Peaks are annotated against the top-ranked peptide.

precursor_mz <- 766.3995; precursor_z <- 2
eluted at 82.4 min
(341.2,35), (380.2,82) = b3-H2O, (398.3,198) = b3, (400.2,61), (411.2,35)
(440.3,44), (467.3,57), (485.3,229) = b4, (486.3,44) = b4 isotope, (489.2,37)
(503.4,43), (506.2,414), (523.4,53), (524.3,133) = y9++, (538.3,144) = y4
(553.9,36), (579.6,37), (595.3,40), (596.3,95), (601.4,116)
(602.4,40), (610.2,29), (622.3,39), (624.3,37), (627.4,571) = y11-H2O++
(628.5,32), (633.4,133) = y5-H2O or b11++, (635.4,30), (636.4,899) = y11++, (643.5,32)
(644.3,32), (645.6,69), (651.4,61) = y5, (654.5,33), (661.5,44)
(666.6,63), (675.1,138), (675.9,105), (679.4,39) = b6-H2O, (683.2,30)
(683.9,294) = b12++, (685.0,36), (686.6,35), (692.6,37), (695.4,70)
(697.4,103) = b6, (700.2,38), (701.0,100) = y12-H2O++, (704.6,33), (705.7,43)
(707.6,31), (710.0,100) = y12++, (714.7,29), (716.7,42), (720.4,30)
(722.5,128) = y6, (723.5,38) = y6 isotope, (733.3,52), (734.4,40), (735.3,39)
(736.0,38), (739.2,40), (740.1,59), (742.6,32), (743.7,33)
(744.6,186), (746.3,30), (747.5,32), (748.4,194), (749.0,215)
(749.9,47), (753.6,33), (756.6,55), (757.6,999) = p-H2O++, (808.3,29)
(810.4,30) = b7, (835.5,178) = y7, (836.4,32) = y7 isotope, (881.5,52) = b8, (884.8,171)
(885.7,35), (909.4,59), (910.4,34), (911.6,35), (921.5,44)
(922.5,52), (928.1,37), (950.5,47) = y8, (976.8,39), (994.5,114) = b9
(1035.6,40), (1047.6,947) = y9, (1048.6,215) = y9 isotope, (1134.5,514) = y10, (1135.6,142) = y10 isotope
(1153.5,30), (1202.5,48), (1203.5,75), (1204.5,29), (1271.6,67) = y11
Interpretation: IFHSPDLAIRDTF (99%)
Chemical formula: C71H106N18O20
Intensity explained: 61%
Backbone bonds with an ion: 10 of 12
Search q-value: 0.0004
Source protein: Plasma protease C1 inhibitor (SERPING1, P05155)
Observed mass: 1530.784 Da
Order taken from the database: R10-T12

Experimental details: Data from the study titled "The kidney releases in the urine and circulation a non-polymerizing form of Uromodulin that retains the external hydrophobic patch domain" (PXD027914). In terms of species, the sample is from Homo sapiens. Conditions of this sample: method: Orbitrap Fusion Lumos, chymotrypsin digest, CID. enzyme=chymotrypsin. Fragmentation was done with CID. Fragment tolerance: 0.5 m/z.